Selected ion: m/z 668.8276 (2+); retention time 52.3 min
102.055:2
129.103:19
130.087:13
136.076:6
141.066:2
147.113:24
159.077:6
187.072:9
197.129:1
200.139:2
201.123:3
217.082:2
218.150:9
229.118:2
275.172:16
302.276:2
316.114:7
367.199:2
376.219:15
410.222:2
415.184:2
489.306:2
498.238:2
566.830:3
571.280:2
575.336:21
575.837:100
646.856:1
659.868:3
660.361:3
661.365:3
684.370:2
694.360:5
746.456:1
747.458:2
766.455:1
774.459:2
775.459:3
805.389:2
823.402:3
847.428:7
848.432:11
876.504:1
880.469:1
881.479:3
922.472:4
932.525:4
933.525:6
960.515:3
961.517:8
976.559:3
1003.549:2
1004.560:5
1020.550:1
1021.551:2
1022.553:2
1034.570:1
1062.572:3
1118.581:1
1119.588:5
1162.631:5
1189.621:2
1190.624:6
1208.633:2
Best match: GEEVVEPVMGYK
Reliability: high, 99%
Close rivals: none close
Formula: C59H93N13O20S | Monoisotopic mass: 1335.6381 Da | Precursor error: +1.9 ppm | Share of listed intensity explained: 26% | Cleavages seen: 8 of 11 | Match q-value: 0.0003 | Species: Ectocarpus siliculosus | Precursor neutral mass: 1335.641 Da
Ion assignments: 147.113 (y1), 367.199 (y3), 498.238 (y4), 694.360 (y6), 823.402 (y7), 922.472 (y8), 187.072 (b2), 316.114 (b3), 415.184 (b4), 129.103 (y1-H2O), 130.087 (y1-NH3), 805.389 (y7-H2O), 159.077 (a2), 102.055 (imm. E), 136.076 (imm. Y)
Likely co-fragmented peptide: ADIRDLYITGAK (2+), giving 218.150 (y2), 275.172 (y3), 376.219 (y4), 489.306 (y5), 571.280 (b5), 684.370 (b6), 847.428 (b7), 960.515 (b8), 1118.581 (b10), 1189.621 (b11)

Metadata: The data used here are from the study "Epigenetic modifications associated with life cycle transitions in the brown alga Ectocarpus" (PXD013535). The sample under study is from Ectocarpus siliculosus. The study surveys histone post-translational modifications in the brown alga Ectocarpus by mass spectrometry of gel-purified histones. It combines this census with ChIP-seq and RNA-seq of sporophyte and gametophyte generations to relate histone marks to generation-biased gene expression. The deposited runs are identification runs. The sample: strain: Ec32; material: histones from isolated nuclei; extract: acid-extracted histones, SDS-PAGE gel band, protease digest. Enzyme: trypsin. Spectra from Q Exactive HF-X, fragmentation method HCD.